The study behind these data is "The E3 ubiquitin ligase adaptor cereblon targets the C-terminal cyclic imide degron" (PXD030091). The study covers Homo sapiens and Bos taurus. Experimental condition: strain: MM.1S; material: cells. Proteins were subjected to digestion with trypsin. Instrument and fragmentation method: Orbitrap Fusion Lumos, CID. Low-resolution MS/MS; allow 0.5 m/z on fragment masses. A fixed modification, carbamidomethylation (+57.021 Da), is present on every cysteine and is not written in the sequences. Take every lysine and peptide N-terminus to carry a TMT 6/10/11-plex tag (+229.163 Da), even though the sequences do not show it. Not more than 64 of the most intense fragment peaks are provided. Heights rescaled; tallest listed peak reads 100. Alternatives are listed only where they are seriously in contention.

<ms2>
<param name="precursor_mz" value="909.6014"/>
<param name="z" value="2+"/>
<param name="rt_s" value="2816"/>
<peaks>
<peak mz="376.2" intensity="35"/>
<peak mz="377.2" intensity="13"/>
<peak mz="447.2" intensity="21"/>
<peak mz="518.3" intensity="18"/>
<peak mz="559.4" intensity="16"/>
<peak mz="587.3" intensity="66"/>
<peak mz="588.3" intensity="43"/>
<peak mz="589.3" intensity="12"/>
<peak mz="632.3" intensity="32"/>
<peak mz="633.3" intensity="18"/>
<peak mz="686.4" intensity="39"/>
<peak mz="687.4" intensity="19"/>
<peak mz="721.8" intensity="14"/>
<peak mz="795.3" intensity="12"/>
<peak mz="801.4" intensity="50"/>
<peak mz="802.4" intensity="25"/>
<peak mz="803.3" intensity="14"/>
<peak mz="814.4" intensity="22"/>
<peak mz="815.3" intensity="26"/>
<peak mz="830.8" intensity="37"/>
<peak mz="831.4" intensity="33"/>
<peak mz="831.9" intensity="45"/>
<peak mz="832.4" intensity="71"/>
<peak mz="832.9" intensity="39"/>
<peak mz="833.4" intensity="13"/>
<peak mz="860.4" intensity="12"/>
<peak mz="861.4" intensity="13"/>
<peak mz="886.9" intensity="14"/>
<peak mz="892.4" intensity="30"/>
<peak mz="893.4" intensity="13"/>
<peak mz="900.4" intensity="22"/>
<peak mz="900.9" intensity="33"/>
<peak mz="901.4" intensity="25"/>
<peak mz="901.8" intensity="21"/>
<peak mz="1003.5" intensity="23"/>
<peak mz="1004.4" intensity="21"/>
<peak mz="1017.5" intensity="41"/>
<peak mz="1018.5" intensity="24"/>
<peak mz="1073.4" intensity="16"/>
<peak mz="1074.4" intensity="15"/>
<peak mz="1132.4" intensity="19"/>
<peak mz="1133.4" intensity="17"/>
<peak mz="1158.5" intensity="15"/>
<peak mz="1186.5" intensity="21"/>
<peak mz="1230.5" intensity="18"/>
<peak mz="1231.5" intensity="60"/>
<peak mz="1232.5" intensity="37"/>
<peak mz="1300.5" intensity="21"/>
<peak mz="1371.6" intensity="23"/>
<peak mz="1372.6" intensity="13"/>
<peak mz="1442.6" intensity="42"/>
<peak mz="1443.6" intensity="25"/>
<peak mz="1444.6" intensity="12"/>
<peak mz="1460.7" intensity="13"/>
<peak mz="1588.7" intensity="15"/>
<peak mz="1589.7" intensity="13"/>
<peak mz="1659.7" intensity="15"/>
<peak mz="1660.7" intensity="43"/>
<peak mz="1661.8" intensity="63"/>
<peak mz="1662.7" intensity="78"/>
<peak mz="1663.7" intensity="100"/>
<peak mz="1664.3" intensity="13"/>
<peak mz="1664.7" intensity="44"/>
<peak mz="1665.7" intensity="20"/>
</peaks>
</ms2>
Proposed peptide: KVDAGGKVK - 95%
Calculated monoisotopic mass: 1817.1910 Da; Precursor mass error: -1.5 ppm; Explained intensity: 37%; Source protein: Large ribosomal subunit protein eL6 (RPL6, Q02878); Residues whose order the peaks leave open: A4-G6, K7-V8
Peak annotations: {"y1": 376.2, "y1 13C": 377.2, "a1": 559.4, "b1": 587.3, "b2": 686.4, "b2 13C": 687.4, "b3": 801.4, "b3 13C": 802.4, "y3-H2O": 814.4, "y3": 832.4, "precursor-H2O++": 900.9, "y6": 1017.5, "y6 13C": 1018.5, "y7": 1132.4, "y7 13C": 1133.4, "y8": 1231.5, "y8 13C": 1232.5, "b8": 1442.6, "b8 13C": 1443.6}